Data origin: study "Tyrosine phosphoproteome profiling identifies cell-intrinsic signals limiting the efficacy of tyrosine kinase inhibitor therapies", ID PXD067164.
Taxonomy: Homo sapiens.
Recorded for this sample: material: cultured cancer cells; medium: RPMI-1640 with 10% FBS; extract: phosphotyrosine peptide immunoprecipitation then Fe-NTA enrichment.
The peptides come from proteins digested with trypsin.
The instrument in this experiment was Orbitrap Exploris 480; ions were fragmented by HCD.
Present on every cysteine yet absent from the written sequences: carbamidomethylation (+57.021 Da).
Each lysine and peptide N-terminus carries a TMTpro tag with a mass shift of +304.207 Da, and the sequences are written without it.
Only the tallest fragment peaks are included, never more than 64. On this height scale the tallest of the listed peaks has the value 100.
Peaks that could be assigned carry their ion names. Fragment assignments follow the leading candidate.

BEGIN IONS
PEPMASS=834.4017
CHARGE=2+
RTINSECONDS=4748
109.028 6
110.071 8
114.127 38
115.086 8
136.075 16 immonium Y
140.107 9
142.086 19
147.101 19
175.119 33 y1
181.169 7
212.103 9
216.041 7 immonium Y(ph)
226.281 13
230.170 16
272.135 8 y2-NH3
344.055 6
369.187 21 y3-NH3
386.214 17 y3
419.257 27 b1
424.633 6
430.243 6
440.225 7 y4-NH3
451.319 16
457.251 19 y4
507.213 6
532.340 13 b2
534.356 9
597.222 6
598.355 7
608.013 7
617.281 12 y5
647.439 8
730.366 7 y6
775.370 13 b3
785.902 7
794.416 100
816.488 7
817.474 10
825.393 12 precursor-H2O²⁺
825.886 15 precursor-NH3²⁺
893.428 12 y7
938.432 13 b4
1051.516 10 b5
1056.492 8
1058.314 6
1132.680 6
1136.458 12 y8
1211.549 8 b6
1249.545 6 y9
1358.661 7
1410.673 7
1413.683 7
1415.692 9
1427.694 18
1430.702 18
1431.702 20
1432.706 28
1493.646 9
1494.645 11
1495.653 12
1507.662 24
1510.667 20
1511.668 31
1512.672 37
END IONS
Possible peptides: {"NIY[Phospho]YLCAPNR": "99%"}
Modifications: phosphorylation on Y3 | Chemical formula: C65[13C]7H112N17[15N]2O22PS | Theoretical neutral mass: 1666.7863 Da | Precursor error: +1.5 ppm | Explained intensity: 31% | Cleavages seen: 8 of 9 | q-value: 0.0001 | Source protein: Heat shock protein 75 kDa, mitochondrial (TRAP1, Q12931) | Taxon: Homo sapiens | Observed mass: 1666.789 Da | Stretches of unproven order: P8-N9